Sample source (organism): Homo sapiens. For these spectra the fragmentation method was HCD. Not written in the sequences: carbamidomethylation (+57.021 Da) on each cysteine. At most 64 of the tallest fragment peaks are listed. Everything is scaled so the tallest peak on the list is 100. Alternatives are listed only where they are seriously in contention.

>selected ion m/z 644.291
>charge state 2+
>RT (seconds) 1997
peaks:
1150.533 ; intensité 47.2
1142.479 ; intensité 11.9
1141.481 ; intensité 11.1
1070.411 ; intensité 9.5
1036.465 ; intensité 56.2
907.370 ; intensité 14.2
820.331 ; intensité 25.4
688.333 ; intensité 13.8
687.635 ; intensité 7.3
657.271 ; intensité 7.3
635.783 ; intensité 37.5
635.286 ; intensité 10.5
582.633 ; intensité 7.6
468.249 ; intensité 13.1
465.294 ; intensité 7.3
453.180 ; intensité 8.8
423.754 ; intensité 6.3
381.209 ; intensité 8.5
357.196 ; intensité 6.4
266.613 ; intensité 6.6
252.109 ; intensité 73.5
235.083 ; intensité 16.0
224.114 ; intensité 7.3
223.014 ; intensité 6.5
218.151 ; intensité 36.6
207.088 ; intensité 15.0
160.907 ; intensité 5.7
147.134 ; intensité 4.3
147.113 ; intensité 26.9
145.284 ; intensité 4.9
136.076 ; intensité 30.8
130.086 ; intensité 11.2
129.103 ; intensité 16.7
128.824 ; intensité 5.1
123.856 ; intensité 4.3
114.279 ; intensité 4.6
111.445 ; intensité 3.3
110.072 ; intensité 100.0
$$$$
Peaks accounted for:
147.113 → y1
218.151 → y2
381.209 → y3
468.249 → y4
688.333 → y6
1036.465 → y9
1150.533 → y10
252.109 → b2
453.180 → b4
657.271 → b6
820.331 → b7
907.370 → b8
1141.481 → b10
129.103 → y1-H2O
130.086 → y1-NH3
235.083 → b2-NH3
224.114 → a2
635.286 → prec-H2O^2
635.783 → prec-NH3^2
110.072 → Imm-H
136.076 → Imm-Y
1142.479 → b10 13C
Top candidate: HNSNFGYSYAK
Estimated probability: 99%
Modifications: none | Molecular formula: C58H78N16O18 | Calculated monoisotopic mass: 1286.5680 Da | Share of listed intensity explained: 85% | Bond coverage: 9 of 10 | Protein match: GDP-L-fucose synthase (GFUS, Q13630) | Position in protein: 137-147 | Species: Homo sapiens | Observed mass: 1286.567 Da